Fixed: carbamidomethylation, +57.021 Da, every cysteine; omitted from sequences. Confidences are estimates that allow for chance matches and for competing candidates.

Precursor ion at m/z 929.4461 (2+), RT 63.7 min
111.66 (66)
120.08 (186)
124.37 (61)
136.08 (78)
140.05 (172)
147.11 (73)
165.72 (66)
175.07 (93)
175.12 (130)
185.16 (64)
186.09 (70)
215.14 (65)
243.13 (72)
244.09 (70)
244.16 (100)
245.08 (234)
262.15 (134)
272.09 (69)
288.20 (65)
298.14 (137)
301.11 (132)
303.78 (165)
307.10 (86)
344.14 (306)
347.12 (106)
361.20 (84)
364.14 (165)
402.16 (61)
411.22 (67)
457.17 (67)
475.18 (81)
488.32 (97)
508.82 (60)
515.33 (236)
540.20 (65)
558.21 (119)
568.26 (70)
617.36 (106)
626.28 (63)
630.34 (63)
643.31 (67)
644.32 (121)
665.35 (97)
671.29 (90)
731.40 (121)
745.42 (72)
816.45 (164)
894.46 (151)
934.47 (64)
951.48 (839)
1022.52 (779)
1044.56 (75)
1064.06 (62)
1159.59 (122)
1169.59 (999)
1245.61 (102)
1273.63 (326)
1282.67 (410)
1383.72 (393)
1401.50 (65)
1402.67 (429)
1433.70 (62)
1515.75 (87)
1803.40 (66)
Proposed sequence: SSDGQTLFAGYTDNLIR
Est. probability: 99%
Modified residues: none; Formula: C80H124N22O29; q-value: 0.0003; Protein match: Small ribosomal subunit protein RACK1 (LOC116294139, A0A6P8HXZ7); Precursor neutral mass: 1856.878 Da; Cleavage: one end was not made by the enzyme
Peak identities:
175.12: y1 +R
288.20: y2 +I
515.33: y4 +NL
731.40: y6 +TD
894.46: y7 +Y
951.48: y8 +G
1022.52: y9 +A
1169.59: y10 +F
1282.67: y11 +L
1383.72: y12 +T
175.07: b2 +SS
347.12: b4 +DG
475.18: b5 +Q
934.47: y8-NH3
272.09: b3-H2O
457.17: b5-H2O
558.21: b6-H2O
671.29: b7-H2O
186.09: internal GQ
215.14: internal TL
301.11: internal DGQ
402.16: internal DGQT
120.08: immonium F
136.08: immonium Y

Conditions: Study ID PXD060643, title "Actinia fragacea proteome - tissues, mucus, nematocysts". The sample was taken from Actinia fragacea. Sample conditions: extract: SDT buffer protein extract, trypsin digest. Proteins were cut into peptides with trypsin. The measurements used Q Exactive HF as the mass spectrometer and HCD for fragmentation.